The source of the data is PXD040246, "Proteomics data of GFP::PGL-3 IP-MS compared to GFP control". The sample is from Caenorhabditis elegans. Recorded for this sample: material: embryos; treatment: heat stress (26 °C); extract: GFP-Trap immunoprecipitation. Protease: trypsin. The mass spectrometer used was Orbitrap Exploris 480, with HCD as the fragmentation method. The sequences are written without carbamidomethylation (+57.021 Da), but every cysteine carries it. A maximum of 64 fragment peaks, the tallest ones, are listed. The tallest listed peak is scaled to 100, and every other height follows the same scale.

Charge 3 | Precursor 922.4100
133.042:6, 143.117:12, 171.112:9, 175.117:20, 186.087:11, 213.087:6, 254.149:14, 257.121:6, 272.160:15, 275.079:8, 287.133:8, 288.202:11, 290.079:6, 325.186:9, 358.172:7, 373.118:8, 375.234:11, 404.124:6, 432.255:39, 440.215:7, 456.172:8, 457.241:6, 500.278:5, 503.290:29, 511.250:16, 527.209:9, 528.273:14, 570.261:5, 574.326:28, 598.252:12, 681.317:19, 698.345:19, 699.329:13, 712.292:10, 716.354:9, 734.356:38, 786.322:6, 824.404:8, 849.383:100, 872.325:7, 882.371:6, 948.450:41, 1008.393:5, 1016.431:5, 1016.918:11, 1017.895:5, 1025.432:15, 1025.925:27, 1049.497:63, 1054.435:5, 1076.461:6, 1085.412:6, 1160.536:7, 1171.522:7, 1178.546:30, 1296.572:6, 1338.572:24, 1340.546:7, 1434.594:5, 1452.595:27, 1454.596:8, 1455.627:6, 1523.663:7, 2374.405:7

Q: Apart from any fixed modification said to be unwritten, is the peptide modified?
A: No modifications to list.

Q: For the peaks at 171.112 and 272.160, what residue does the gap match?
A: The gap comes to 101.048. The residue that fits is threonine (T), residue mass 101.048.

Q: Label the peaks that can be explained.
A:
| m/z | ion |
|---|---|
| 849.383 | y_8 |
| 1049.497 | y_10 |
| 948.450 | y_9 |
| 432.255 | y_4 |
| 734.356 | y_7 |
| 1178.546 | y_11 |
| 503.290 | y_5 |
| 574.326 | y_6 |
| 1025.925 | y_19++ M+1 |
| 1452.595 | y_13 |
| 1338.572 | y_12 |
| 175.117 | y_1 |
| 698.345 | b_8-H2O |
| 511.250 | b_6-NH3 |
| 1025.432 | y_19++ |
| 272.160 | b_3 |
| 528.273 | b_6 |
| 254.149 | b_3-H2O |
| 699.329 | b_8-NH3 |
| 143.117 | a_2 |
| 375.234 | y_3 |
| 1016.918 | y_19-NH3++ |
| 288.202 | y_2 |
| 186.087 | int. AN |
| 716.354 | b_8 |
| 527.209 | int. PDENA |
| 325.186 | b_4-H2O |
| 171.112 | b_2 |
| 275.079 | int. NC |
| 287.133 | int. TAN |
| 456.172 | int. PDEN |
| 358.172 | int. TANA |
| 1160.536 | y_11-H2O |
| 1171.522 | b_12 |
| 440.215 | b_5-NH3 |
| 1523.663 | y_14 |
| 290.079 | int. CE |
| 133.042 | Imm-C(cam) |
| 404.124 | int. NCE |
| 257.121 | int. ANA |
| 213.087 | int. PD |
| 1296.572 | b_14-NH3 |
| 457.241 | b_5 |
| 1434.594 | y_13-H2O |
| 500.278 | a_6 |
| 1016.431 | y_19-H2O++ |

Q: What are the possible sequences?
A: GITANASTPDENAANCETVDCAAGSIR [99%]

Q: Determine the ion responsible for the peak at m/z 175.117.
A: It is y_1 at m/z 175.117: the last residue (R), charge 1+.

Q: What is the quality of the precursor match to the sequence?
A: Against the calculated m/z of 922.4082, the error is +1.9 ppm.

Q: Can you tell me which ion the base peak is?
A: The peak at m/z 849.383 is the ion y_8, which here means the last 8 residues (DCAAGSIR), charge 1+.

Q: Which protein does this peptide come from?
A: Alpha-catenin-like protein hmp-1 (hmp-1, P90947), residues 523 to 549.